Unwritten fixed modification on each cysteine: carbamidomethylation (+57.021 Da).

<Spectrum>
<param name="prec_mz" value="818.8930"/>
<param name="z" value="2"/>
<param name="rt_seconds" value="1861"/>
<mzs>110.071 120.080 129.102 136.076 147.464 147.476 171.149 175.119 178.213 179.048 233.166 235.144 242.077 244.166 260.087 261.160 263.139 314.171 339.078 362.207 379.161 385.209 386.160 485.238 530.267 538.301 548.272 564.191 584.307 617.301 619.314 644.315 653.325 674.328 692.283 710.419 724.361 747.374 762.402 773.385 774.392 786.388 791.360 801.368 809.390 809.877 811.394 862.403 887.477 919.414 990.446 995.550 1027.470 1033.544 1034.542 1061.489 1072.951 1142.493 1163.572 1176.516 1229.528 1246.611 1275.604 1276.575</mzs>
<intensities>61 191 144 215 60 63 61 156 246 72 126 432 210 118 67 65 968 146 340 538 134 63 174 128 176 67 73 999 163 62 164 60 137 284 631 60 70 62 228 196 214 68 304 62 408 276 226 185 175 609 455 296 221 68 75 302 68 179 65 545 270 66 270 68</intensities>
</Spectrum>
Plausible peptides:
#1 YVVVDAAGAVKPQCC (very strong, 99%)
Elemental formula: C70H113N19O22S2
Calculated mass: 1635.7749 Da
Precursor error: -2.1 ppm
Explained intensity: 50%
Bond coverage: 12 of 14
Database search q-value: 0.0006
Observed mass: 1635.771 Da
Cleavage: one end was not made by the enzyme
Annotated peaks: {"179.048": "y1", "339.078": "y2", "564.191": "y4", "692.283": "y5", "791.360": "y6", "862.403": "y7", "919.414": "y8", "990.446": "y9", "1061.489": "y10", "1176.516": "y11", "263.139": "b2", "362.207": "b3", "235.144": "a2", "314.171": "internal VVD", "385.209": "internal VVDA", "136.076": "imm Y"}

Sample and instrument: Experimental condition: run type: standard; material: synthetic tryptic peptide pool. Instrument used: Orbitrap Fusion ETD. Fragmentation used: HCD. Source: synthetic peptides.